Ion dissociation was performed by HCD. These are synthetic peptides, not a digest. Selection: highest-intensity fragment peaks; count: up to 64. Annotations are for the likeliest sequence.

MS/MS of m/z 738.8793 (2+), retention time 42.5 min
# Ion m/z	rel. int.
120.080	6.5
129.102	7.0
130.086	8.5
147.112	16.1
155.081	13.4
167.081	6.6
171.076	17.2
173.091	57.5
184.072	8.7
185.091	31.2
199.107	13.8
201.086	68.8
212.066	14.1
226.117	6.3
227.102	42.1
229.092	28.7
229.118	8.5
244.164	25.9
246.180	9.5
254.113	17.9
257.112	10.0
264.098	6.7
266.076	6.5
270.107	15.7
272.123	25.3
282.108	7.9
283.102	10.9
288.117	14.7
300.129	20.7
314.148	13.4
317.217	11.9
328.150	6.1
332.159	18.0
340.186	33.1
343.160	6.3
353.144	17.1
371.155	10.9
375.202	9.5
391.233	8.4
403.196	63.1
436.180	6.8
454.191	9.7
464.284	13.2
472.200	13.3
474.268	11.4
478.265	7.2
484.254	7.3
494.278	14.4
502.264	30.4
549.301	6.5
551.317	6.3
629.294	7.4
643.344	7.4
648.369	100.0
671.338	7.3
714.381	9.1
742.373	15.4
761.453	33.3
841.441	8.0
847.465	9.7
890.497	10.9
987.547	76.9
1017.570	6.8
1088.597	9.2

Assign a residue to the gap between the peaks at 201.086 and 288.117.
They sit 87.031 apart, and that matches serine (S) (residue mass 87.032).

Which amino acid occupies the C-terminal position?
K, lysine.

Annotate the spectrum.
120.080 = Imm-F | 129.102 = y1-H2O | 130.086 = y1-NH3 | 147.112 = y1 | 167.081 = int. PS-H2O | 173.091 = a2 | 185.091 = int. PS | 199.107 = int. TP | 201.086 = b2 | 227.102 = int. PE | 246.180 = y2 | 270.107 = b3-H2O | 288.117 = b3 | 314.148 = int. PSF-H2O | 317.217 = y3 | 328.150 = int. TPE | 332.159 = int. PSF | 340.186 = int. PEL | 371.155 = b4-H2O | 403.196 = int. PSFA | 464.284 = y4 | 472.200 = b5-H2O | 494.278 = y9^2 | 502.264 = int. PSFAV | 551.317 = y5 | 648.369 = y6 | 671.338 = int. PELPSF | 761.453 = y7 | 890.497 = y8 | 987.547 = y9 | 1088.597 = y10

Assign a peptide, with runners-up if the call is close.
AESTTPELPSFAVK
Reliability: firm
Not ruled out: -

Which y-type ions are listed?
y1, y2, y3, y4, y5, y6, y7, y8, y9 and y10.